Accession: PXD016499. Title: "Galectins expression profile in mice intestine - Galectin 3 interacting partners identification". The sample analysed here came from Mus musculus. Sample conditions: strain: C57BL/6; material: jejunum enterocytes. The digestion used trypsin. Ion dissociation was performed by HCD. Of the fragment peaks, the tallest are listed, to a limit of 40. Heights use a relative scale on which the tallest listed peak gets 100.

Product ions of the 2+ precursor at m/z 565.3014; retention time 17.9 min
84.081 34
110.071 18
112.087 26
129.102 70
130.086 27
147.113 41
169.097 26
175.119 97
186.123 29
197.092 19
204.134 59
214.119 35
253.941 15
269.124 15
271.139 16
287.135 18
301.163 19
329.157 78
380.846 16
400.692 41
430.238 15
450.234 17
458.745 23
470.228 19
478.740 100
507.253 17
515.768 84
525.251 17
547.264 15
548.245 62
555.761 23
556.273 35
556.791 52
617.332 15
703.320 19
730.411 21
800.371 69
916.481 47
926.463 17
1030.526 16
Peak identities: [(84.08, "Imm-K-NH3"), (112.09, "Imm-R-NH3"), (129.10, "y1-H2O"), (130.09, "y1-NH3"), (147.11, "y1"), (186.12, "a2"), (197.09, "b2-NH3"), (204.13, "y2"), (214.12, "b2"), (271.14, "b3"), (430.24, "y7++"), (450.23, "y8-NH3++"), (458.75, "y8++"), (507.25, "y9-NH3++"), (515.77, "y9++"), (556.79, "p-NH3++"), (617.33, "y5"), (730.41, "y6"), (916.48, "y8"), (926.46, "b8"), (1030.53, "y9")]
Sequences that fit:
1. VNGELRQEGK (99%)
Modified residues: none | Formula: C46H80N16O17 | Calculated mass: 1128.5887 Da | Mass error: -0.4 ppm | Intensity explained: 49% | Bond coverage: 7 of 9 | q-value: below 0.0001 | Source protein: Oxaloacetate tautomerase FAHD1, mitochondrial (Fahd1, Q8R0F8) | Measured neutral mass: 1128.588 Da | Stretches of unproven order: R6-E8